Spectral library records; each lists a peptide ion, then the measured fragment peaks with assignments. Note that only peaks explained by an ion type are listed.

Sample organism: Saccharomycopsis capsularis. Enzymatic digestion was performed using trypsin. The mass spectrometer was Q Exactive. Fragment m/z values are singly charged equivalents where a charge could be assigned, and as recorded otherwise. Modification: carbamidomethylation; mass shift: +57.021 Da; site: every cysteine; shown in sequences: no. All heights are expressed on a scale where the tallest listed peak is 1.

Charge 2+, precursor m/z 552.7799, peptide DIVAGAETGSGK
102.055,0.159 "imm. E"
129.102,0.510 "y1-H2O"
130.086,0.094 "y1-NH3"
147.111,0.106 "y1"
187.106,0.056 "y2-NH3"
201.122,1.000 "a2"
204.133,0.057 "y2"
229.117,0.597 "b2"
258.108,0.049 "int GAE"
291.164,0.051 "y3"
328.186,0.138 "b3"
348.186,0.094 "y4"
449.235,0.166 "y5"
706.328,0.431 "y8"
777.365,0.400 "y9"
876.433,0.144 "y10"
Certainty: firm

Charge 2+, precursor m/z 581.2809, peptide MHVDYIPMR
104.052,0.022 "imm. M"
110.071,0.571 "imm. H"
136.075,0.341 "imm. Y"
158.091,0.035 "y1-NH3"
175.118,0.178 "y1"
201.104,0.029 "int PM-CO"
209.139,0.122 "int HV-CO"
229.098,0.041 "int PM"
237.132,0.108 "int HV"
241.110,0.130 "a2"
269.105,1.000 "b2"
368.171,0.106 "b3"
378.164,0.023 "int VDY"
386.182,0.178 "y3-NH3"
403.211,0.102 "y3"
679.354,0.460 "y5"
794.380,0.380 "y6"
893.447,0.540 "y7"
1030.506,0.241 "y8"
Certainty: firm